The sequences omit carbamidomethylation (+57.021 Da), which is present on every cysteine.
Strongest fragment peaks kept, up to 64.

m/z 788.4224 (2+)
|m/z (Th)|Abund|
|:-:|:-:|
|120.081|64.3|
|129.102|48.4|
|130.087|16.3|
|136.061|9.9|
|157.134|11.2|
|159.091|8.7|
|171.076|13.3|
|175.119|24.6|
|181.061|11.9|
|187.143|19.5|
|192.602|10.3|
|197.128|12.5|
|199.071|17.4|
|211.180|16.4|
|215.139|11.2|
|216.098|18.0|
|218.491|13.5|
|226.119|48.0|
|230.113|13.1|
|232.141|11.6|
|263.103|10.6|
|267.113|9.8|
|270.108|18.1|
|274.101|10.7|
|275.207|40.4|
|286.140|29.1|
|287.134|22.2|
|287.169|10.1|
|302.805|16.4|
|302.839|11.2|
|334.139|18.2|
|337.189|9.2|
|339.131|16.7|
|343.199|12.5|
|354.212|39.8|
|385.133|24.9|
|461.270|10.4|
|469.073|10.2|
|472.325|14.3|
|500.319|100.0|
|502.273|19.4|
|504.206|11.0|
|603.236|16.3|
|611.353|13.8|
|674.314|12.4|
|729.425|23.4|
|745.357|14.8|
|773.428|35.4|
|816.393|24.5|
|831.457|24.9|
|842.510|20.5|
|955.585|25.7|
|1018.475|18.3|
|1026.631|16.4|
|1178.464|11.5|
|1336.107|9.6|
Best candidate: ESADFALLTQPQKK
Est. probability: 0.90
Modifications: none; Elemental formula: C70H114N18O23; Error: -0.1 ppm; Explained intensity: 47%; Cleavages seen: 6 of 13; Source protein: oligopeptidase A (prlC, B4F015); Protein positions: 115-128; Taxon: Proteus mirabilis
Fragment assignments:
  500.32 y4
  120.08 imm. F
  129.10 y1-H2O
  275.21 y2
  354.21 internal PQK
  955.59 y8
  385.13 b4-H2O
  729.43 y6
  842.51 y7
  334.14 internal ADF
  270.11 b3-H2O
  199.07 b2-H2O
  1026.63 y9
  603.24 b6-H2O
  130.09 y1-NH3
  611.35 y5-NH3
  343.20 internal LTQ
  274.10 internal SAD

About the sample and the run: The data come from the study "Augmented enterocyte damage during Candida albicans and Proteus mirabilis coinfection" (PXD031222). Species listed for the study: Candida albicans and Proteus mirabilis HI4320. Sample details: strain: HI4320; medium: KBM cell culture medium; treatment: none (unconditioned medium); time: 5 h. The protease used was trypsin. Source instrument: Q Exactive HF.